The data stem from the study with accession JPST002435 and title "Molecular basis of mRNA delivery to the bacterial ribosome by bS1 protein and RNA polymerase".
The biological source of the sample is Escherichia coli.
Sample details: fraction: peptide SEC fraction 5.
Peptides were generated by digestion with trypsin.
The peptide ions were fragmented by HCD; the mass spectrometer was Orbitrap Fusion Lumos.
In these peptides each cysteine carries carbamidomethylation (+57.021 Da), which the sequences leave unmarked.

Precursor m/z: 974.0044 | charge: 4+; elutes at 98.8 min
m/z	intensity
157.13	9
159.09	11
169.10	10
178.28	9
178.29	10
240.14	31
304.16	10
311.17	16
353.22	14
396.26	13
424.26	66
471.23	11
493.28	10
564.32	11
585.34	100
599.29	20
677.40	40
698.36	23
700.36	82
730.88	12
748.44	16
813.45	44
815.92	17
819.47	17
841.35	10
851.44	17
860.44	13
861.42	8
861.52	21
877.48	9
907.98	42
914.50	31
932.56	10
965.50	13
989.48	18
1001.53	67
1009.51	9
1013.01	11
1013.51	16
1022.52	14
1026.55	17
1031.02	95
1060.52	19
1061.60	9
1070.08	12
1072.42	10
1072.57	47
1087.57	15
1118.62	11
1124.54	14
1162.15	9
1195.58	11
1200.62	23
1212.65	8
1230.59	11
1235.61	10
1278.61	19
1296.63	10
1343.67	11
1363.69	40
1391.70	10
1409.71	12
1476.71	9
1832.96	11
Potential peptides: {"ALPAAPGVAIAEGWQDATLPLMEQVYQASTLDPALER": 0.99}
Modifications: none; Elemental formula: C174H274N44O55S; Matched intensity: 69%; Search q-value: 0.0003; Measured neutral mass: 3891.988 Da; Residues the ladder does not order: A1-A4, P6-V8, W14-T18, P20-M22, E23-V25, P33-L35, E36-R37
Peak identities: 585.34 y5+; 1031.02 y18++; 700.36 y6+; 1001.53 y9+; 424.26 b5+; 1072.57 y10+; 813.45 y7+; 1363.69 y12+; 677.40 b8+; 914.50 y8+; 240.14 int PAA; 1200.62 y11+; 698.36 int PLMEQV; 861.52 b10+; 599.29 int PLMEQ; 851.44 y15-H2O++; 748.44 b9+; 1087.57 y19++; 353.22 b4+; 1022.52 y18-NH3++; 860.44 y15++; 396.26 a5+; 159.09 imm(W); 1118.62 b13+; 471.23 int PLME; 1832.96 b19+; 169.10 int PA; 304.16 y2+; 493.28 int PAAPGV; 932.56 b11+; 1061.60 b12+; 157.13 a2+